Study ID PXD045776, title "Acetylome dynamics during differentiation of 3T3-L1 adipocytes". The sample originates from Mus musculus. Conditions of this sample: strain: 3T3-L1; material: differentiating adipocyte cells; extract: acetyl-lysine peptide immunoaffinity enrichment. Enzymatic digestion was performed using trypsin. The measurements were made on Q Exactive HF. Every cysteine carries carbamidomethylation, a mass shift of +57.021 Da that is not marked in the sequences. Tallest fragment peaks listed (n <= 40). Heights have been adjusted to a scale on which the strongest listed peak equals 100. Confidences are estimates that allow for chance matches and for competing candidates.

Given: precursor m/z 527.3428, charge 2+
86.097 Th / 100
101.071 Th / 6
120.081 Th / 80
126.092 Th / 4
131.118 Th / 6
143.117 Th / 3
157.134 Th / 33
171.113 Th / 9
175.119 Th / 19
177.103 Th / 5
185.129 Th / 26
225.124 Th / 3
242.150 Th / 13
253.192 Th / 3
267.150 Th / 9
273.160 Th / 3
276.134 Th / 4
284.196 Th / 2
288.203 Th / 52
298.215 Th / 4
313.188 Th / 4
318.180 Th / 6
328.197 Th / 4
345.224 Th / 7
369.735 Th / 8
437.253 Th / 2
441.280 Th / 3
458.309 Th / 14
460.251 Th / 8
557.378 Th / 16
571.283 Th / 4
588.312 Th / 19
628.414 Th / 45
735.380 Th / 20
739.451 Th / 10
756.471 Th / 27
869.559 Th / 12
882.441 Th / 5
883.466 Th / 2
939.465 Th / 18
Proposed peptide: LALAGLQVLR - 0.95
Modifications: none | Elemental formula: C48H88N14O12 | Calculated monoisotopic mass: 1052.6706 Da | Error: +0.4 ppm | Bond coverage: 5 of 9 | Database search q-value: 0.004 | Protein match: Endosomal/lysosomal proton channel TMEM175 (Tmem175, Q9CXY1) | Position in protein: 465-474 | Organism: Mus musculus | Order not fixed by the main ion series: L1-A2, A4-G5, L6-V8
Peaks accounted for:
y(1) 175.119
y(2) 288.203
y(5) 628.414
y(7) 756.471
y(8) 869.559
b(2) 185.129
b(3) 298.215
y(7)-NH3 739.451
a(2) 157.134
int. LQ 242.150
int. ALAG 313.188
immonium L/I 86.097
immonium Q 101.071
Probably mixed in: IGFFQGDIR, charge 2, m/z 526.78; its peaks: b(2) 171.113, b(3) 318.180, y(4) 460.251, y(5) 588.312, y(6) 735.380, y(7) 882.441, y(8) 939.465